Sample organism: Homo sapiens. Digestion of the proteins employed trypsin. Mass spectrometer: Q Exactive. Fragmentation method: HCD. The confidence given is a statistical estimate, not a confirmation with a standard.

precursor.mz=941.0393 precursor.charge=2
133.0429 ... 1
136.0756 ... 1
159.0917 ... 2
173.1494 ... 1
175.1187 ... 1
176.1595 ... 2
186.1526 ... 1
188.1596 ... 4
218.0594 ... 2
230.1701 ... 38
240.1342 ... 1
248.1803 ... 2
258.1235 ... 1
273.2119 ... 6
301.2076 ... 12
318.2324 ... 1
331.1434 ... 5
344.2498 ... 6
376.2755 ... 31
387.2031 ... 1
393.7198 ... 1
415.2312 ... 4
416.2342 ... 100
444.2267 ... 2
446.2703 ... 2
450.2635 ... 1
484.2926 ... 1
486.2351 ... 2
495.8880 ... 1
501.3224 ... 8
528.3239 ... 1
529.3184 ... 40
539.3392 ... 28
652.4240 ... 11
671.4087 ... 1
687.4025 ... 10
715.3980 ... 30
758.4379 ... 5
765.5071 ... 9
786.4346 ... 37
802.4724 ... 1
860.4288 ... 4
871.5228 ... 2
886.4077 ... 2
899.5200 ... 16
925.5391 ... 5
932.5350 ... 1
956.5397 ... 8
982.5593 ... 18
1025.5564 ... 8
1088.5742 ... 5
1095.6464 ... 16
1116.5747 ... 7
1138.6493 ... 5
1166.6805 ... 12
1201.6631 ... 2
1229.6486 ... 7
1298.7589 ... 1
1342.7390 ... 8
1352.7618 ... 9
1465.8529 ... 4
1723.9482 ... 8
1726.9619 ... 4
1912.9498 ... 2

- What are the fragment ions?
  416.2342 b(2) | 529.3184 b(3) | 230.1701 tag ion | 786.4346 b(5) | 376.2755 y(1) | 715.3980 b(4) | 539.3392 y(2) | 982.5593 y(6) | 1095.6464 y(7) | 899.5200 b(6) | 1166.6805 y(8) | 301.2076 b(1) | 652.4240 y(3) | 687.4025 a(4) | 765.5071 y(4) | 1352.7618 y(9) | 1342.7390 b(10) | 501.3224 a(3) | 956.5397 b(7) | 1116.5747 b(8) | 1229.6486 b(9) | 273.2119 a(1) | 331.1434 int(LGC(+57.02)) | 1088.5742 a(8) | 925.5391 y(5) | 758.4379 a(5) | 1465.8529 y(10) | 159.0917 imm. W | 444.2267 int(LGC(+57.02)L) | 218.0594 int(GC(+57.02)) | 871.5228 a(6) | 486.2351 int(DIWA) | 1201.6631 a(9) | 258.1235 int(WA) | 136.0756 imm. Y | 133.0429 imm. C(cam) | 484.2926 int(IWAL) | 387.2031 int(C(+57.02)LL)

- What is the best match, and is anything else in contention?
  (+229.16)-ADIWALGC(+57.02)LLYK(+229.16)
How sure: high, 99%

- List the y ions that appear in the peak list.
  y1, y2, y3, y4, y5, y6, y7, y8, y9 and y10.